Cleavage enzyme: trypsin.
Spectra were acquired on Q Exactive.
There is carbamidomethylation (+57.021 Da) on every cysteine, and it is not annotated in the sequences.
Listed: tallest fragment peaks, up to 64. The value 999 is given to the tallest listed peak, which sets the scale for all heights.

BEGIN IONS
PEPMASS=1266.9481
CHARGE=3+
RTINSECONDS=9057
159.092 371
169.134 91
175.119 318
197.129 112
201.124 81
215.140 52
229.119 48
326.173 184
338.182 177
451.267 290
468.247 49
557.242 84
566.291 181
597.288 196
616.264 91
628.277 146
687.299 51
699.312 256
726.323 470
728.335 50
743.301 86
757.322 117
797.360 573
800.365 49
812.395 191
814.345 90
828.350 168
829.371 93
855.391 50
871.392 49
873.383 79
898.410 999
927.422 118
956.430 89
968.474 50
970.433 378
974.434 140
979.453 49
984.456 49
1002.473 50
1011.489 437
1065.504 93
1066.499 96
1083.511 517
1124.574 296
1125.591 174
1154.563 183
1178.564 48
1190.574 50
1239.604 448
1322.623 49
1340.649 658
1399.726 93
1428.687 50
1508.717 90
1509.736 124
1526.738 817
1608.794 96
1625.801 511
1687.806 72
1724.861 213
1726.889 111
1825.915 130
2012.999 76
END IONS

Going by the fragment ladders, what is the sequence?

A neutral mass of 3797.822 Da follows from the precursor at m/z 1266.9481 with charge 3+.

y ladder (C-terminus first), start = water + proton (19.018):
y1 175.119: +156.101 = R
y2 338.182: +163.063 = Y
y3 451.267: +113.085 = L/I
y4 566.291: +115.024 = D
y5 726.323: +160.032 = C(+57.02)
y6 797.360: +71.037 = A
y7 898.410: +101.050 = T
y8 1011.489: +113.079 = L/I
y9 1124.574: +113.085 = L/I
y10 1239.604: +115.030 = D
y11 1340.649: +101.045 = T
y12 1526.738: +186.089 = W
y13 1625.801: +99.063 = V
y14 1724.861: +99.060 = V
y15 1825.915: +101.054 = T
What is left from the last y ion to MH+: 1972.91 = residues left unassigned

b ladder from the N-terminus, baseline proton = 1.007:
b ion 468.247: +467.240 = residues left unassigned
b ion 597.288: +129.041 = E
b ion 757.322: +160.034 = C(+57.02)
b ion 828.350: +71.028 = A
b ion 970.433: +142.083 = tentatively A + A
b ion 1083.511: +113.078 = L/I
b ion 1154.563: +71.052 = A

Across the two ladders, b 1154.563 to the complement of y 1825.915: 819.36 = residues left unassigned

That gives <467.240>ECA<142.083>LA<819.36>TVVWTDLLTACDLYR; these steps do not settle the rest. Leu and Ile weigh the same, so both are written L.

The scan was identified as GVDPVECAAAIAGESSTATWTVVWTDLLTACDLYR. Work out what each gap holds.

GVDPV weighs 467.238, for the gap of 467.240.
AA weighs 142.074, for the gap of 142.083.
GESSTATW weighs 819.340, for the gap of 819.36.
The whole peptide comes to 3797.792 Da, against 3797.822 measured.

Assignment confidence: 0.99
Fragment assignments: imm(W) (159.092); internal-PV-CO (169.134); y1 (175.119); internal-PV (197.129); internal-TV (201.124); internal-LT (215.140); internal-VE (229.119); internal-PVE (326.173); y2 (338.182); y3 (451.267); b5 (468.247); internal-PVECA (557.242); y4 (566.291); b6 (597.288); internal-PVECAA (628.277); y5 (726.323); b7 (757.322); y6 (797.360); a8 (800.365); b8 (828.350); y7 (898.410); b10 (970.433); y8 (1011.489); b11-H2O (1065.504); b11-H2O 13C (1066.499); b11 (1083.511); y9 (1124.574); b12 (1154.563); y10 (1239.604); y11 (1340.649); y12-H2O (1508.717); y12 (1526.738); y13 (1625.801); y14 (1724.861); y15 (1825.915)